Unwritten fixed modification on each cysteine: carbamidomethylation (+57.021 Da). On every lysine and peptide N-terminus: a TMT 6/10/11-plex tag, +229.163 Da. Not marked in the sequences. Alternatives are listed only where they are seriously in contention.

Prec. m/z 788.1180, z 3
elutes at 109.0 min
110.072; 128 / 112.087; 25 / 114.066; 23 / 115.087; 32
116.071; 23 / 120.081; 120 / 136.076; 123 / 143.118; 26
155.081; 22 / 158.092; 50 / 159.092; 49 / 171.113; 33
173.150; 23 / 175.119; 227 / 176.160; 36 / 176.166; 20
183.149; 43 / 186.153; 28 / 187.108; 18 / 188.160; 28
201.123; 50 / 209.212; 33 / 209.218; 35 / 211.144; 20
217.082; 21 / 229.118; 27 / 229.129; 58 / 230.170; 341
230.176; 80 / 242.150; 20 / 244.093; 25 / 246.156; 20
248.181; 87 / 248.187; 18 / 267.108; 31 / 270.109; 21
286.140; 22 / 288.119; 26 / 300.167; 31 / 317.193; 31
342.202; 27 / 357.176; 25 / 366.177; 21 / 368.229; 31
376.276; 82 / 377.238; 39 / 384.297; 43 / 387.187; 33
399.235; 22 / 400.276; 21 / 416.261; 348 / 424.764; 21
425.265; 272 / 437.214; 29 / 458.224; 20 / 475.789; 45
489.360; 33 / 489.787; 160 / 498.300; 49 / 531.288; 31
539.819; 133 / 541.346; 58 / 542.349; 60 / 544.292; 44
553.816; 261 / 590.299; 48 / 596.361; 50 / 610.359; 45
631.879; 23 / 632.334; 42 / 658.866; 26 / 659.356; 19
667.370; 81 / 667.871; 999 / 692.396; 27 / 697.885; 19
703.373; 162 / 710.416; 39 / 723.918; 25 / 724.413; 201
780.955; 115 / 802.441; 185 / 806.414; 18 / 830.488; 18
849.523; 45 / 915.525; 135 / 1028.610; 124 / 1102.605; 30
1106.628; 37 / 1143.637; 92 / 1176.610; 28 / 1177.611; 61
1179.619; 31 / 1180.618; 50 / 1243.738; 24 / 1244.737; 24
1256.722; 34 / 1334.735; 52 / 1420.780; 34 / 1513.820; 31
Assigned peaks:
* 175.119 = y1
* 246.156 = y2
* 317.193 = y3
* 416.261 = y4
* 531.288 = y5
* 632.334 = y6
* 703.373 = y7
* 802.441 = y8
* 915.525 = y9
* 1028.610 = y10
* 1143.637 = y11
* 1256.722 = y12
* 1513.820 = y14
* 377.238 = b1
* 849.523 = b3
* 425.265 = b3 2+
* 489.787 = b4 2+
* 1106.628 = b5
* 553.816 = b5 2+
* 610.359 = b6 2+
* 1334.735 = b7
* 667.871 = b7 2+
* 724.413 = b8 2+
* 780.955 = b9 2+
* 830.488 = b10 2+
* 158.092 = y1-NH3
* 229.129 = y2-NH3
* 300.167 = y3-NH3
* 399.235 = y4-NH3
* 806.414 = y15-NH3 2+
* 658.866 = b7-H2O 2+
* 659.356 = b7-NH3 2+
* 143.118 = int VA-CO
* 171.113 = int VA
* 201.123 = int ID-CO
* 217.082 = int TD
* 229.118 = int ID
* 242.150 = int QI
* 270.109 = int ATD-H2O
* 286.140 = int DVA
* 288.119 = int ATD
* 342.202 = int IDI
* 357.176 = int QID
* 387.187 = int VATD
* 112.087 = imm(R-NH3)
* 120.081 = imm(F)
* 230.170 = intact tag
Suggested sequence: FKDEQIDILVATDVAAR [99%]
Modifications: only the fixed ones; Formula: C100[13C]8H178N24[15N]2O32; Calculated mass: 2361.3310 Da; Precursor error: +0.5 ppm; Organism: Homo sapiens; Observed mass: 2361.332 Da; Residues the ladder does not order: K2-D3

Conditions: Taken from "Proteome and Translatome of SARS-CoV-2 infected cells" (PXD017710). Taxon: Homo sapiens. Sample conditions: run type: fraction series; material: cells; fraction: 4. Proteins were cut into peptides with trypsin. The mass spectrometer used was Q Exactive HF, with HCD as the fragmentation method.